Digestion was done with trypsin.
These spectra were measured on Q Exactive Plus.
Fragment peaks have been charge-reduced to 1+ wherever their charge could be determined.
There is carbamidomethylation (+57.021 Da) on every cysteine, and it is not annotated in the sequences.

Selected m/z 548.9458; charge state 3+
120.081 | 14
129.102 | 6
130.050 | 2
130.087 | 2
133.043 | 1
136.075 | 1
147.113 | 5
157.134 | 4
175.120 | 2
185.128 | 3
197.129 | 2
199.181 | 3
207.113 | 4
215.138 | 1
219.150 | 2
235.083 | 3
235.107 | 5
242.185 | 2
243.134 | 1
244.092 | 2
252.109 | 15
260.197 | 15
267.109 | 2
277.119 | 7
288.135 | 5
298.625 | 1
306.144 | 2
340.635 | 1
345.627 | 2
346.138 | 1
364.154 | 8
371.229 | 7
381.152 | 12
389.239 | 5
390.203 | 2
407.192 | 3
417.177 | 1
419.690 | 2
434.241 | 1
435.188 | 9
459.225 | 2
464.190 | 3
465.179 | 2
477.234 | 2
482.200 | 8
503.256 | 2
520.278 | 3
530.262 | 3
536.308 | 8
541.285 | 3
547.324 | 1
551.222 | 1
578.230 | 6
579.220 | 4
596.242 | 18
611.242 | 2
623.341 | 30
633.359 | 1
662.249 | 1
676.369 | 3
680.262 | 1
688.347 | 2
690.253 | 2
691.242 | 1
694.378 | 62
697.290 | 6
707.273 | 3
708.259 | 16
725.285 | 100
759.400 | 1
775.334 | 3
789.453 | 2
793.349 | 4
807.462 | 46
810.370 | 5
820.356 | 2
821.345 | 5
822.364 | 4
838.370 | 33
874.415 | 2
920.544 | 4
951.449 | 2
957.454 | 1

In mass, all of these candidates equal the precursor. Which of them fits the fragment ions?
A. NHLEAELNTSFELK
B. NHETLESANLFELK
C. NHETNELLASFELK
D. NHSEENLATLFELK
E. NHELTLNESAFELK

C, namely NHETNELLASFELK. Per candidate, the matched b and y ions number 6 for A, 7 for B, 17 for C, 5 for D and 8 for E.

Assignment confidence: 99%
Peak annotations: 120.081 is immonium F | 129.102 is y1-H2O | 130.087 is y1-NH3 | 147.113 is y1 | 157.134 is internal-LA-CO | 185.128 is internal-LA | 207.113 is internal-SF-CO | 215.138 is internal-EL-CO | 235.083 is b2-NH3 | 235.107 is internal-SF | 242.185 is y2-H2O | 243.134 is internal-EL | 244.092 is internal-NE | 252.109 is b2 | 260.197 is y2 | 267.109 is internal-HE | 277.119 is internal-FE | 288.135 is internal-ASF-H2O | 298.625 is b5++ | 306.144 is internal-ASF | 346.138 is internal-SFE-H2O | 364.154 is internal-SFE | 371.229 is y3-H2O | 381.152 is b3 | 389.239 is y3 | 390.203 is internal-FEL | 419.690 is b7++ | 435.188 is internal-ASFE | 464.190 is b4-H2O | 477.234 is internal-SFEL | 482.200 is b4 | 536.308 is y4 | 578.230 is b5-H2O | 579.220 is b5-NH3 | 596.242 is b5 | 623.341 is y5 | 676.369 is y6-H2O | 694.378 is y6 | 697.290 is a6 | 707.273 is b6-H2O | 708.259 is b6-NH3 | 725.285 is b6 | 789.453 is y7-H2O | 807.462 is y7 | 810.370 is a7 | 820.356 is b7-H2O | 821.345 is b7-NH3 | 838.370 is b7 | 920.544 is y8 | 951.449 is b8